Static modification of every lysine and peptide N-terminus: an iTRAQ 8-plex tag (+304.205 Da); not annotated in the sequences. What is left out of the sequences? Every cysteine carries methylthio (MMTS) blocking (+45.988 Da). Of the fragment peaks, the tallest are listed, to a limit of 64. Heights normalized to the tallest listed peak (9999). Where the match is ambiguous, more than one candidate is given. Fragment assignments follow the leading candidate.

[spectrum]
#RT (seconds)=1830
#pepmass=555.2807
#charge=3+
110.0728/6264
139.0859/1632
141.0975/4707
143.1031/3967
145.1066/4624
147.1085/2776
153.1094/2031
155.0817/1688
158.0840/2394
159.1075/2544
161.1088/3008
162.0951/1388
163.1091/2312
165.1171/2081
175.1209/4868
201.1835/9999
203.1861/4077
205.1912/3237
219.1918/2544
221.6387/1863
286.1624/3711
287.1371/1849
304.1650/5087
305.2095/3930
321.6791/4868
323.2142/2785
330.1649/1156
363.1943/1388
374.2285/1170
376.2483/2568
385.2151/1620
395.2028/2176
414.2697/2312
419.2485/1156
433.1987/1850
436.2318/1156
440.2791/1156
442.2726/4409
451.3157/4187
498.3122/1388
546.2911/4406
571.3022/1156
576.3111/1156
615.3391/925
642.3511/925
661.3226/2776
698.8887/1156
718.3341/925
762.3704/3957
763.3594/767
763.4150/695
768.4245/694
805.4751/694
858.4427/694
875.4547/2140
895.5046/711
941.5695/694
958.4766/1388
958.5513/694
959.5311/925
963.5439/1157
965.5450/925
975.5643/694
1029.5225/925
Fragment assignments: 110.07 is H immonium | 175.12 is y1 | 221.64 is b1++ | 286.16 is b2++ | 287.14 is y2-NH3 | 304.17 is y2 | 321.68 is b3++ | 395.20 is b4++ | 414.27 is a1 | 433.20 is y3 | 442.27 is b1 | 546.29 is y4 | 642.35 is b3 | 661.32 is y5 | 762.37 is y6 | 875.45 is y7 | 1029.52 is y9-CH4SO
Potential peptides:
1. HEAM(+15.99)ITDLEER (confidence 99%)
Modifications: oxidation on M4; Chemical formula: C62[13C]7H114N19[15N]O25S; Mass error: +0.8 ppm; Backbone bonds with an ion: 10 of 10; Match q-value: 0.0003; Protein match: Myosin-9 (MYH9, P35579); Position in protein: 1025-1035; Taxon: Homo sapiens; Measured neutral mass: 1662.820 Da; Order taken from the database: none

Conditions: Sample origin: Homo sapiens. Recorded for this sample: strain: Calu-3; material: cells. Digestion was done with trypsin. MS used: TripleTOF 5600.